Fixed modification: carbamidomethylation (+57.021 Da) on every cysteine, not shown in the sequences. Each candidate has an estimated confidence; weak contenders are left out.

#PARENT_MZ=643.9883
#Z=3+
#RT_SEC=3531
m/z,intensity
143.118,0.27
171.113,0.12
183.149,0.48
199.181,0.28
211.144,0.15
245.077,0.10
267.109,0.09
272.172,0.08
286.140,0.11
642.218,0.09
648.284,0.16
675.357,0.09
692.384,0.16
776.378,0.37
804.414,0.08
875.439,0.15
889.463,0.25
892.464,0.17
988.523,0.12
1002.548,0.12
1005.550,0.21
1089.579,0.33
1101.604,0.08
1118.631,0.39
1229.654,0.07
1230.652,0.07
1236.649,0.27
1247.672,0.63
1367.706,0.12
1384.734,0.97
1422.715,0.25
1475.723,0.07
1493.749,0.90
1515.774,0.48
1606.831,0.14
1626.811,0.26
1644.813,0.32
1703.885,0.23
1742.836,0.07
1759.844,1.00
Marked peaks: y2 +PR 272.17, y5 +YTR 692.38, y7 +AE 892.46, y8 +I 1005.55, y9 +I 1118.63, y10 +E 1247.67, y11 +H 1384.73, y12 +M 1515.77, y13 +E 1644.81, y14 +D 1759.84, b2 +GL 171.11, b3 +D 286.14, y5-17 675.36, y7-17 875.44, y8-17 988.52, y9-17 1101.60, y10-18 1229.65, y10-17 1230.65, y11-17 1367.71, y13-18 1626.81, a2 143.12, int. DE 245.08, int. HE 267.11
Likeliest peptide: GLDEMHEIIAEYTRPR
Conf.: 99%
Theoretical neutral mass: 1928.9414 Da | Mass error: +0.8 ppm | Intensity explained: 59% | Protein: Adenosine deaminase (FUT82_15755, A0A0B7GX90) | Protein positions: 45-60 | Precursor neutral mass: 1928.943 Da
Likely also present: IIPIAGEFSLIKEENEK [z=3] - y5 648.28, y6 776.38, y7 889.46, y8 1002.55, y9 1089.58, y10 1236.65, y12 1422.72, y13 1493.75, y14 1606.83, y15 1703.89

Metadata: Sample details: organism: Treponema phagedenis; material: cell pellet. enzyme=trypsin. The peptides were measured on Q Exactive.